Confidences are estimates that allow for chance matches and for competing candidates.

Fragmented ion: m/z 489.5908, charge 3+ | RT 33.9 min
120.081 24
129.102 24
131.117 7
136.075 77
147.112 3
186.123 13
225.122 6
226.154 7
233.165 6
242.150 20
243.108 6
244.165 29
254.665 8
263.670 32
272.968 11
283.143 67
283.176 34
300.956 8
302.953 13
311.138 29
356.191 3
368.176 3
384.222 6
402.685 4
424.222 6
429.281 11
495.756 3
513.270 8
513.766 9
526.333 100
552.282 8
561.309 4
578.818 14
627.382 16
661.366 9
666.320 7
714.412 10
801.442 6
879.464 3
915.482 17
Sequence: YFLQNSSTPGKPK
How sure: high, 99%
Also possible: none found
Mods: none
Chemical formula: C67H103N17O20
Calculated monoisotopic mass: 1465.7565 Da
Error: -4.1 ppm
Intensity explained: 87%
Protein match: Regulator of G-protein signaling 2 (RGS2, P41220)
Protein positions: 47-59
Protein's organism: Homo sapiens
Precursor neutral mass: 1465.751 Da
Residues the ladder does not order: Y1-F2, G10-K11
Peaks accounted for:
ion	m/z
immonium F	120.081
y1-H2O	129.102
immonium Y	136.075
y1	147.112
internal GK	186.123
y2-H2O	226.154
internal LQ	242.150
internal QN	243.108
y2	244.165
y5²⁺	263.670
a2	283.143
internal PGK	283.176
b2	311.138
internal LQN	356.191
internal TPGK	384.222
b3	424.222
y4	429.281
y10-H2O²⁺	513.270
y10-NH3²⁺	513.766
y5	526.333
b4	552.282
y11²⁺	578.818
y6	627.382
b5	666.320
y7	714.412
y8	801.442
y9	915.482

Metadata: Organism: Homo sapiens. How were the ions fragmented? By HCD.